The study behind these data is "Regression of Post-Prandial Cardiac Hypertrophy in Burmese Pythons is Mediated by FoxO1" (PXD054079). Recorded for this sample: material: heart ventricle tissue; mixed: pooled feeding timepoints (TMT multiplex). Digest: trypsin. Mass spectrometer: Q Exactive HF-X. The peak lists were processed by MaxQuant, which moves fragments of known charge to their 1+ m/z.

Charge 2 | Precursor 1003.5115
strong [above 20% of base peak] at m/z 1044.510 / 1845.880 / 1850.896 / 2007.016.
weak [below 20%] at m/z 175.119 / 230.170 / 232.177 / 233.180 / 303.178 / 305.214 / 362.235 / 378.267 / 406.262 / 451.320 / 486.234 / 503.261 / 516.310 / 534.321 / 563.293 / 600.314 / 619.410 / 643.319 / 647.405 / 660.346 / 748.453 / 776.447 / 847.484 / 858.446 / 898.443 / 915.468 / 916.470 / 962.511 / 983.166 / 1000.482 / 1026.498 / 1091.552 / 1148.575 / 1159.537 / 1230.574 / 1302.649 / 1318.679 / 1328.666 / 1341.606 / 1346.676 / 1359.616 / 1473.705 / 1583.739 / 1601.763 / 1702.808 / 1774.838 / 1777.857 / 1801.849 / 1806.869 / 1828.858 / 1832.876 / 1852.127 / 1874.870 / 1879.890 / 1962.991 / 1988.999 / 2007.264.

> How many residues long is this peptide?
15 amino acid residues.

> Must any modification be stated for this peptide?
Yes. Reportable: a TMTpro tag on the N-terminus.

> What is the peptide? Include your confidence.
[TMTpro]-TQLEADEGPTPPYQR (very strong, 99%)

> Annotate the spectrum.
175.119 y1
303.178 y2
305.214 cleaved tag
378.267 a1
406.262 b1
486.234 int. PPYQ
516.310 b2-H2O
534.321 b2
563.293 y4
619.410 a3
643.319 y5-NH3
647.405 b3
660.346 y5
748.453 a4
776.447 b4
847.484 b5
858.446 y7
898.443 y8-NH3
915.468 y8
962.511 b6
1026.498 y9-H2O
1044.510 y9
1091.552 b7
1148.575 b8
1159.537 y10
1230.574 y11
1318.679 a10
1328.666 b10-H2O
1341.606 y12-H2O
1346.676 b10
1359.616 y12
1583.739 y14-NH3

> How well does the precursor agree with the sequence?
The computed m/z is 1003.5111; the error is therefore +0.4 ppm.

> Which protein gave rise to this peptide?
LEM domain-containing protein 2 (LEMD2, A0A9F2R1W0), residues 159 to 173.

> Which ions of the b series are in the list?
b1, b2, b3, b4, b5, b6, b7, b8 and b10.

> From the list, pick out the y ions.
y1, y2, y4, y5, y7, y8, y9, y10, y11 and y12.